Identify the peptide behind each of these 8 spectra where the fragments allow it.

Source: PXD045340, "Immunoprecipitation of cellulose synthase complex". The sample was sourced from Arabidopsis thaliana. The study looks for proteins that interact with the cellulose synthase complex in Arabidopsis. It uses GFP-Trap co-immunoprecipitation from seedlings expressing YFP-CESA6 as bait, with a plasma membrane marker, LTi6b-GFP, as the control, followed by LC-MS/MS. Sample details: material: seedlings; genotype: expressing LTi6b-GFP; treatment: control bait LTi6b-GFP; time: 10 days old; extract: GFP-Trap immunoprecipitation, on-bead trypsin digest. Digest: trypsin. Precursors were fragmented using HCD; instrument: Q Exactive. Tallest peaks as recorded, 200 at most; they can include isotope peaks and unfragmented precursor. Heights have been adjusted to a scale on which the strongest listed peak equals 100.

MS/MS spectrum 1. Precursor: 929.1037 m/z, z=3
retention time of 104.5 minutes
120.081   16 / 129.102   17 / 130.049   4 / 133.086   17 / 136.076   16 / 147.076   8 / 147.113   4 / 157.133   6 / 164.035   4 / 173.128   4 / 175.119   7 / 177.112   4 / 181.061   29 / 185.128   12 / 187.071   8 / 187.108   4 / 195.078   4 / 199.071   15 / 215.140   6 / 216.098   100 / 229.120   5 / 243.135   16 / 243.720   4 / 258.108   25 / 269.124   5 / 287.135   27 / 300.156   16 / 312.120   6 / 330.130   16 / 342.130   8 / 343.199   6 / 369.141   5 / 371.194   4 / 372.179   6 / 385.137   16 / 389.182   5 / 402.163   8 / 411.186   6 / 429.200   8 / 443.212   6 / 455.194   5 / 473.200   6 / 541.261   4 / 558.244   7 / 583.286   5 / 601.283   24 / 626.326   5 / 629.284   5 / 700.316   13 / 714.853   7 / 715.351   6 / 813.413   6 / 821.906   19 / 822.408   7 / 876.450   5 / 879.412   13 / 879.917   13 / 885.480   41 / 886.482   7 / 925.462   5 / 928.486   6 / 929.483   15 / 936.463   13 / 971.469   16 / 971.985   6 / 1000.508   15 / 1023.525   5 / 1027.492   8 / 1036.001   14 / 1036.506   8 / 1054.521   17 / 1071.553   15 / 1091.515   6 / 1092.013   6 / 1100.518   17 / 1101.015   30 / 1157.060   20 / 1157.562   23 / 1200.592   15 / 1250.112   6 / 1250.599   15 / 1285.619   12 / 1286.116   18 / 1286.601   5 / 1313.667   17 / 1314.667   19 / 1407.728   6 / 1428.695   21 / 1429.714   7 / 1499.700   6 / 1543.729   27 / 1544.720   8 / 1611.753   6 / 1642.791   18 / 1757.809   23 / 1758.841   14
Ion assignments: 130.049 y1-NH3, 147.076 y1, 157.133 int AL-CO, 185.128 int AL, 187.071 int AD, 199.071 b2-NH3, 216.098 b2, 229.120 int LD, 243.135 y2-NH3, 258.108 int ADA, 269.124 b3-H2O, 287.135 b3, 300.156 int DAL, 312.120 int EEA-H2O, 330.130 int EEA, 342.130 int PED, 371.194 int ADAL, 372.179 int LEE, 385.137 b4-NH3, 402.163 b4, 429.200 int DALE, 443.212 int ALEE, 455.194 b5-H2O, 473.200 b5, 601.283 y5, 714.853 y12^2, 715.351 y12^2 M+1, 821.906 y14^2, 822.408 y14^2 M+1, 879.412 y15^2, 879.917 y15^2 M+1, 885.480 y7, 886.482 y7 M+1, 971.469 y17^2, 1000.508 y8, 1027.492 y18-NH3^2, 1036.001 y18^2, 1036.506 y18^2 M+1, 1054.521 y9-NH3, 1071.553 y9, 1091.515 y19-H2O^2, 1092.013 y19-H2O^2 M+1, 1100.518 y19^2, 1101.015 y19^2 M+1, 1157.060 y20^2, 1157.562 y20^2 M+1, 1200.592 y10, 1285.619 y23^2, 1286.116 y23^2 M+1, 1313.667 y11, 1314.667 y11 M+1, 1428.695 y12, 1543.729 y13, 1544.720 y13 M+1, 1642.791 y14, 1757.809 y15
Peptide: SQADALEEALDVDDLEADRKPEDLQ, very high
Calculated mass: 2784.2937 Da
Matched intensity: 73%
Cleavages seen: 18 of 24

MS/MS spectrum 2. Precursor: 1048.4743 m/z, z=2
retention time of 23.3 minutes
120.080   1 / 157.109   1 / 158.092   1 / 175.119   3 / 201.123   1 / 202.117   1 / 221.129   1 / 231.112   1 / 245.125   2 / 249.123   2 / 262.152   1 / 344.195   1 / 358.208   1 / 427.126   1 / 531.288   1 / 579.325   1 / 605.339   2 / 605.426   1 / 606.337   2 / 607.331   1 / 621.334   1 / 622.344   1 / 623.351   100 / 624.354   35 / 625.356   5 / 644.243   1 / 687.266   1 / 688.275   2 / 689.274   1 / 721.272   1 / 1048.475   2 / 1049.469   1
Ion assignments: nothing assigned
Peptide: none found

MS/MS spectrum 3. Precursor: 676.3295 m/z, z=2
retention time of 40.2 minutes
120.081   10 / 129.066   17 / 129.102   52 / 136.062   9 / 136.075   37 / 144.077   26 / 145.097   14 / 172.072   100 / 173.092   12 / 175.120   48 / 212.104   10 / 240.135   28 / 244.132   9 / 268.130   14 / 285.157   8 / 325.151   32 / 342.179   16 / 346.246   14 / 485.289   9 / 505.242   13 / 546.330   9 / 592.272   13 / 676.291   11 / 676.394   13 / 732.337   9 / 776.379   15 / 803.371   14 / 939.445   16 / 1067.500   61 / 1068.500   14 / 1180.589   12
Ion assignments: 129.066 int GA, 129.102 y1-H2O, 136.075 imm. Y, 144.077 a1, 172.072 b1, 268.130 b2-NH3, 285.157 b2, 325.151 b3-NH3, 342.179 b3, 346.246 y3, 546.330 y5, 776.379 y7, 939.445 y8, 1067.500 y10, 1068.500 y10 M+1, 1180.589 y11
Peptide: [+43.0058]-QIGAYDDAEKAK, moderate

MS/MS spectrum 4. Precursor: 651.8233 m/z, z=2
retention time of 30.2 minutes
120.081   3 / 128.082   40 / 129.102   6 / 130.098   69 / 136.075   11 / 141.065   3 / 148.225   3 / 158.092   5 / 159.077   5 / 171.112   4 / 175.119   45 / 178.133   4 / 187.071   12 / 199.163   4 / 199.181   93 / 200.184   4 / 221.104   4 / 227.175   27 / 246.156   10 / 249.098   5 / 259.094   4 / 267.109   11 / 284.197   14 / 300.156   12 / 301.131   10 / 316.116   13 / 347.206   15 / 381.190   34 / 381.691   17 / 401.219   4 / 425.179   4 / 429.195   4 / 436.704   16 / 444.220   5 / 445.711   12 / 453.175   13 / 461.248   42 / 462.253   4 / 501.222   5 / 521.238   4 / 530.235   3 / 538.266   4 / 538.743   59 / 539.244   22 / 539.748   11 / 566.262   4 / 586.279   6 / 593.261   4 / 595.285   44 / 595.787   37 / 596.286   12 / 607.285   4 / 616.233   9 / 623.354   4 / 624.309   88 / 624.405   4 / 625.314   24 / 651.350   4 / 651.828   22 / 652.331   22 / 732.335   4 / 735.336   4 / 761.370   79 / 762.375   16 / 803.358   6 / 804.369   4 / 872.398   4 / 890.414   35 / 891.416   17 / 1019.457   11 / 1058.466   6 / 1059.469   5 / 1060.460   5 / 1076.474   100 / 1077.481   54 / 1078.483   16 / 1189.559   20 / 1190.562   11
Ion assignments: 136.075 imm. Y, 158.092 y1-NH3, 159.077 int GE-CO, 171.112 int LG, 175.119 y1, 187.071 int GE, 199.181 a2, 200.184 a2 M+1, 227.175 b2, 246.156 y2, 249.098 int EH-H2O, 259.094 int EE, 267.109 int EH, 284.197 b3, 300.156 int LGE, 301.131 int HY, 316.116 int GEE, 347.206 y3, 381.190 y6^2, 381.691 y6^2 M+1, 436.704 y7-H2O^2, 444.220 y4-NH3, 445.711 y7^2, 453.175 int GEEH, 461.248 y4, 462.253 y4 M+1, 501.222 y8-H2O^2, 530.235 y9-NH3^2, 538.743 y9^2, 539.244 y9^2 M+1, 539.748 y9^2 M+2, 586.279 y10-H2O^2, 595.285 y10^2, 595.787 y10^2 M+1, 596.286 y10^2 M+2, 607.285 y5-NH3, 624.309 y5, 625.314 y5 M+1, 651.828 prec^2, 652.331 prec^2 M+1, 761.370 y6, 762.375 y6 M+1, 872.398 y7-H2O, 890.414 y7, 891.416 y7 M+1, 1019.457 y8, 1058.466 y9-H2O, 1059.469 y9-H2O M+1, 1076.474 y9, 1077.481 y9 M+1, 1078.483 y9 M+2, 1189.559 y10, 1190.562 y10 M+1
Peptide: ILGEEHYNTAR, very high
Calculated mass: 1301.6364 Da
Matched intensity: 85%
Cleavages seen: 10 of 10

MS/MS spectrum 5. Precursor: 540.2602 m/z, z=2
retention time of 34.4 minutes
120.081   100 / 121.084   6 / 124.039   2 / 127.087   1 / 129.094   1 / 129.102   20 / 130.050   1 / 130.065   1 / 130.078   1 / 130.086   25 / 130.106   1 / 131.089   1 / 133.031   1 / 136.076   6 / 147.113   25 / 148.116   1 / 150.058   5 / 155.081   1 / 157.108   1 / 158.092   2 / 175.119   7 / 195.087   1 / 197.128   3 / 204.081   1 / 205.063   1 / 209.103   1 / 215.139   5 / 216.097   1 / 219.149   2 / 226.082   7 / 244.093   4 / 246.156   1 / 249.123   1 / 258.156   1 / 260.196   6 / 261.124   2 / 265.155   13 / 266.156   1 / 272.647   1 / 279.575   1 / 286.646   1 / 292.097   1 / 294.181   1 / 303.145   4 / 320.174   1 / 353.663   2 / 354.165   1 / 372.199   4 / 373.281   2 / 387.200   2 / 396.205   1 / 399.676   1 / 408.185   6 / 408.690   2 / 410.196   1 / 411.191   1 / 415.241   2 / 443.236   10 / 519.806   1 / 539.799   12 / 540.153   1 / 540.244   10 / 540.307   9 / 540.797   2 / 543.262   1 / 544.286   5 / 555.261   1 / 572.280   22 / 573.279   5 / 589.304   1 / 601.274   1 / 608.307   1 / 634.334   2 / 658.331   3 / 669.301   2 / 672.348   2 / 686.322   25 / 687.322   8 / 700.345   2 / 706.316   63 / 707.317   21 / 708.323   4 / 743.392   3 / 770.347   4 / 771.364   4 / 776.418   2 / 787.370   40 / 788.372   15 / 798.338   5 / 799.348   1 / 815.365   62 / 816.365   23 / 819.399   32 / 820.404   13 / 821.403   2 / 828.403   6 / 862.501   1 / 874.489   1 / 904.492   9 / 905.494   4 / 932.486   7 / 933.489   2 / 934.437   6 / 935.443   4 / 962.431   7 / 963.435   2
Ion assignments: 120.081 imm. F, 121.084 imm. F M+1, 216.097 int TN, 226.082 int EN-H2O, 244.093 int EN, 258.156 b2, 265.155 y2, 266.156 y2 M+1, 286.646 b5^2, 372.199 b3, 399.676 b7-NH3^2, 408.185 b7^2, 408.690 b7^2 M+1, 415.241 a4, 443.236 b4, 544.286 a5, 572.280 b5, 573.279 b5 M+1, 658.331 a6, 669.301 b6-NH3, 686.322 b6, 687.322 b6 M+1, 787.370 a7, 788.372 a7 M+1, 798.338 b7-NH3, 799.348 b7-NH3 M+1, 815.365 b7, 816.365 b7 M+1, 934.437 a8, 935.443 a8 M+1, 962.431 b8, 963.435 b8 M+1
Peptide: RTNAENEFV, very high
Calculated mass: 1078.5043 Da
Matched intensity: 52%
Cleavages seen: 7 of 8

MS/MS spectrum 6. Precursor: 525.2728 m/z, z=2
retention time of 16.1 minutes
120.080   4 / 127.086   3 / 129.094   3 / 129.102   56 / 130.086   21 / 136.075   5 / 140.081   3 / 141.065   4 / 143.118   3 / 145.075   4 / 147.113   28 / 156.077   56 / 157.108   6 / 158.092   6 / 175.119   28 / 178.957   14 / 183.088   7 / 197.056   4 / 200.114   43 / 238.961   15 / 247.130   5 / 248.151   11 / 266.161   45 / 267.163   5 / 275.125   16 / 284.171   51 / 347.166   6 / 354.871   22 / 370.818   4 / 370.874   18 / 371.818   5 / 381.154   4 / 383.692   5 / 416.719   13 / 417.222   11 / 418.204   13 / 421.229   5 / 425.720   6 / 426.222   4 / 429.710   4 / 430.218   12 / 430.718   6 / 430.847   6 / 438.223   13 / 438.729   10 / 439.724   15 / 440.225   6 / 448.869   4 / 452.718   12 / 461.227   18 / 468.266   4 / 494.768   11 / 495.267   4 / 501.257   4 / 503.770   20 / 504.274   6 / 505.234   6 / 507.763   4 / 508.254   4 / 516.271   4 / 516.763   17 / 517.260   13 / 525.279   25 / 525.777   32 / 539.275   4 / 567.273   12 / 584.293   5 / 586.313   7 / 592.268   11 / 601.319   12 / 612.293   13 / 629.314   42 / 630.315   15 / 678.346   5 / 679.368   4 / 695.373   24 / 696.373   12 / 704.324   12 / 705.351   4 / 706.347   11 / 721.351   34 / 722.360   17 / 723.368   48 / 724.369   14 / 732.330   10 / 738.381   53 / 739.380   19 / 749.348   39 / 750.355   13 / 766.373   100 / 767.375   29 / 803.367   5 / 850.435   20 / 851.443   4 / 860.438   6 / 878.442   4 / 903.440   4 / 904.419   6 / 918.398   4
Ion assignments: 120.080 imm. F, 129.102 y1-H2O, 130.086 y1-NH3, 147.113 y1, 200.114 b1, 266.161 y2-H2O, 267.163 y2-H2O M+1, 284.171 y2, 383.692 b6^2, 421.229 y3, 425.720 y7^2, 426.222 y7^2 M+1, 501.257 b4, 516.271 prec-H2O^2, 516.763 prec-NH3^2, 517.260 prec-NH3^2 M+1, 601.319 a5, 612.293 b5-NH3, 629.314 b5, 630.315 b5 M+1, 704.324 int PGFQHH, 738.381 a6, 739.380 a6 M+1, 749.348 b6-NH3, 750.355 b6-NH3 M+1, 766.373 b6, 767.375 b6 M+1, 850.435 y7, 851.443 y7 M+1, 903.440 b7
Peptide: [+43.0058]-RPGFQHHK, moderate

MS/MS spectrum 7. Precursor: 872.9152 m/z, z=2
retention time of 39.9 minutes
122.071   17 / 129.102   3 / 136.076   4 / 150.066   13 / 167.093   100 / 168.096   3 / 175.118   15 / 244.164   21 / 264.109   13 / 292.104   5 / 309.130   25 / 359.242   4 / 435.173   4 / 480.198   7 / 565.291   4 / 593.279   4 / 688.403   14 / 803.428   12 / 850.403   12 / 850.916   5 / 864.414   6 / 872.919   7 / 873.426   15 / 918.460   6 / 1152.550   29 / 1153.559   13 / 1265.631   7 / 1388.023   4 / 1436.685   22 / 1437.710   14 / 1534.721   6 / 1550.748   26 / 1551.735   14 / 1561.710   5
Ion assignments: 167.093 a1, 168.096 a1 M+1, 175.118 y1, 292.104 b2-NH3, 309.130 b2, 359.242 y3, 480.198 b4, 593.279 b5, 688.403 y6, 803.428 y7, 864.414 prec-NH3^2, 872.919 prec^2, 918.460 y8, 1152.550 y10, 1153.559 y10 M+1, 1265.631 y11, 1436.685 y13, 1550.748 y14
Peptide: [+57.0215]-HNGNISFDDVTEIAR, low; H[+57.0215]NGNISFDDVTEIAR, very low
Too few site-determining ions to place the modification firmly.

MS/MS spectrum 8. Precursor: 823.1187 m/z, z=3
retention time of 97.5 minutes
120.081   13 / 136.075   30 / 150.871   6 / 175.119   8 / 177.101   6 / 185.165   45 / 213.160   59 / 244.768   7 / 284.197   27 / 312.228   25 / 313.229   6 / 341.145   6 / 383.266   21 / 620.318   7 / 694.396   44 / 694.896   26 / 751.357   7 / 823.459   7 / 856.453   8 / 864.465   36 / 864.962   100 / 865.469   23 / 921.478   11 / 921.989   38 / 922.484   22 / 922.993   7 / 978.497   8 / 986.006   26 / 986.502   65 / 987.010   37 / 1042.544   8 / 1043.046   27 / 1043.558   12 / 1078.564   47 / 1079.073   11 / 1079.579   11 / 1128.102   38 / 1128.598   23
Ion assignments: 136.075 imm. Y, 175.119 y1, 185.165 a2, 213.160 b2, 284.197 int IVA, 312.228 b3, 313.229 b3 M+1, 341.145 int N[+0.9840]PQ, 383.266 b4, 620.318 y5, 694.396 y12^2, 694.896 y12^2 M+1, 864.465 y15^2, 921.989 y16^2, 922.484 y16^2 M+1, 922.993 y16^2 M+2, 986.502 y17^2, 987.010 y17^2 M+1, 1043.046 y18^2, 1078.564 y19^2, 1079.073 y19^2 M+1, 1079.579 y19^2 M+2, 1128.102 y20^2, 1128.598 y20^2 M+1
Peptide: VIVAIEN[+0.9840]PQDIIVQSARPYGQR, low; VIVAIENPQ[+0.9840]DIIVQSARPYGQR, very low
Too few site-determining ions to place the modification firmly.